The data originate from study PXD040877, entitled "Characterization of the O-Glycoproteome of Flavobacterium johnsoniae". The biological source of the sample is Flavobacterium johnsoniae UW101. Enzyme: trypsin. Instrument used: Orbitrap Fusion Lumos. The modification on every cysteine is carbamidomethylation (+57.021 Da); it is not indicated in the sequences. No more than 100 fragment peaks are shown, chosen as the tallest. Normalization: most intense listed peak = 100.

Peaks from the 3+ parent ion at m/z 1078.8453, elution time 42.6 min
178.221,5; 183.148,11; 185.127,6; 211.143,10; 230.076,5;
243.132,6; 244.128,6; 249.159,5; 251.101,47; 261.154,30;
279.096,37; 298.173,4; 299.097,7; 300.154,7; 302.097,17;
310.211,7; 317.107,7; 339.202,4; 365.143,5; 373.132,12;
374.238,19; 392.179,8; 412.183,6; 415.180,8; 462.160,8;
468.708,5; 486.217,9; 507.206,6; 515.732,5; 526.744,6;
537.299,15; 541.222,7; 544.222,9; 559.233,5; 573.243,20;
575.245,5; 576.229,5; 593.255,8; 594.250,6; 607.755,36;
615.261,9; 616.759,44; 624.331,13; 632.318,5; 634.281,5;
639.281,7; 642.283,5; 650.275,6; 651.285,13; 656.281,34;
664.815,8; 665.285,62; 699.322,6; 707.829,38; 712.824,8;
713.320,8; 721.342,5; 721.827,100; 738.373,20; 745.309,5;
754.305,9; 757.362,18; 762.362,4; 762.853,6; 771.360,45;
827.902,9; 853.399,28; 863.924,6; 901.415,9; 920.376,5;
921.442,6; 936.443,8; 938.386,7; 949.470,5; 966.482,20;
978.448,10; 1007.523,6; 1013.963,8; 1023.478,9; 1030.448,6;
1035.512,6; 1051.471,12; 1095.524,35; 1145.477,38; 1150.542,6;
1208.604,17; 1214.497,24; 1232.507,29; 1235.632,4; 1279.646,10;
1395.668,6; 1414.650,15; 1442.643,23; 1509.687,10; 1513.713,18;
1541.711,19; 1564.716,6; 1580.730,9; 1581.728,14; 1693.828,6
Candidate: DYIDTHREDSPLVIADDAIEIDNSYLNK - high
PTMs: none
Calculated mass: 3233.5364 Da
Error: -6.9 ppm
Cleavages seen: 23 of 27
Protein: Cytidylate kinase (cmk, A5FG91)
Measured neutral mass: 3233.514 Da
Labelled peaks: 721.827 is b12 2+, 665.285 is b11 2+, 251.101 is a2, 771.360 is b13 2+, 616.759 is b10 2+, 1145.477 is b9, 279.096 is b2, 607.755 is b10-H2O 2+, 1095.524 is y9, 656.281 is b11-H2O 2+, 261.154 is y2, 1232.507 is b10, 853.399 is y7, 1214.497 is b10-H2O, 1442.643 is b12, 738.373 is y6, 966.482 is y8, 573.243 is b9 2+, 374.238 is y3, 1541.711 is b13, 1513.713 is a13, 1208.604 is y10, 302.097 is internal-ADD, 1414.650 is a12, 537.299 is y4, 1581.728 is y14 isotope, 624.331 is y5, 373.132 is internal-ADDA, 183.148 is internal-PL-CO, 211.143 is internal-PL, 1509.687 is y13, 978.448 is b17 2+, 1279.646 is y11, 1580.730 is y14, 901.415 is b7, 827.902 is b14 2+, 713.320 is b12-NH3 2+, 415.180 is internal-IADD, 712.824 is b12-H2O 2+, 1013.963 is b18 2+, 392.179 is b3, 300.154 is internal-IAD, 310.211 is internal-PLV, 317.107 is internal-DNS, 299.097 is internal-DNS-H2O, 1030.448 is b8, 243.132 is internal-IE, 762.853 is b13-NH3 2+, 507.206 is b4, 1693.828 is y15, 244.128 is y2-NH3, 185.127 is internal-IA, 515.732 is b8 2+, 721.342 is y6-NH3, 365.143 is internal-NSY, 230.076 is internal-DN, 745.309 is b6, 298.173 is internal-SPL